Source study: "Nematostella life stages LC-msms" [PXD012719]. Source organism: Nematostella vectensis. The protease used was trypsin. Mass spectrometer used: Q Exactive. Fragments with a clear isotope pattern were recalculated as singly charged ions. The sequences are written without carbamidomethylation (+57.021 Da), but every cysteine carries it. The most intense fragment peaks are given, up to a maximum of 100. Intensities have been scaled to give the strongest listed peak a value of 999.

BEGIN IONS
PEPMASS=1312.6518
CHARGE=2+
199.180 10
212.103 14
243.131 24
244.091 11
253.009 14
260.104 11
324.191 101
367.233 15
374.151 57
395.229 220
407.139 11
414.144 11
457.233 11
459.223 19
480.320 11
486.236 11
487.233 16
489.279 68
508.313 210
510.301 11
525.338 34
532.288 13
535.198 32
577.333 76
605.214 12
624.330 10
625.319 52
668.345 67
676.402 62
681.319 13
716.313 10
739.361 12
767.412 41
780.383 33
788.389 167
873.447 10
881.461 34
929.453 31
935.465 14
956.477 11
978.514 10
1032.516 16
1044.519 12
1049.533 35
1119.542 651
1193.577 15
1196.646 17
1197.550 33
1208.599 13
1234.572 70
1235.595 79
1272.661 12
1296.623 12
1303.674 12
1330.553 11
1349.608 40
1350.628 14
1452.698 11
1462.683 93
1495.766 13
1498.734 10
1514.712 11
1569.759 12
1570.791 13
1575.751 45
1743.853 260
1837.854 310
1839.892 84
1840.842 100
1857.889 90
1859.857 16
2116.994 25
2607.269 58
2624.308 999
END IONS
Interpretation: [Gln->pyro-Glu]-QVLALCVNPALLDDPSFPSDAKDR 99%
Formula: C115H182N30O38S
Calculated monoisotopic mass: 2623.2952 Da
Error: -2.3 ppm
Share of listed intensity explained: 74%
Bonds covered: 15 of 23
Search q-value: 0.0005
Taxon: Nematostella vectensis
Observed mass: 2623.289 Da
Fragment matches:
212.103 int NP
260.104 int CV
324.191 b3
367.233 a4
374.151 int CVN
395.229 b4
457.233 int LLDD
480.320 a5
487.233 int LCVN
489.279 y4
508.313 b5
625.319 int PALLDD
668.345 b6
767.412 b7
788.389 y7
881.461 b8
929.453 y17++
935.465 y8
978.514 b9
1032.516 b10-NH3
1049.533 b10
1119.542 y10
1234.572 y11
1349.608 y12
1462.683 y13
1575.751 y14
1743.853 y16
1839.892 y17-H2O
1857.889 y17
2116.994 y19
2624.308 p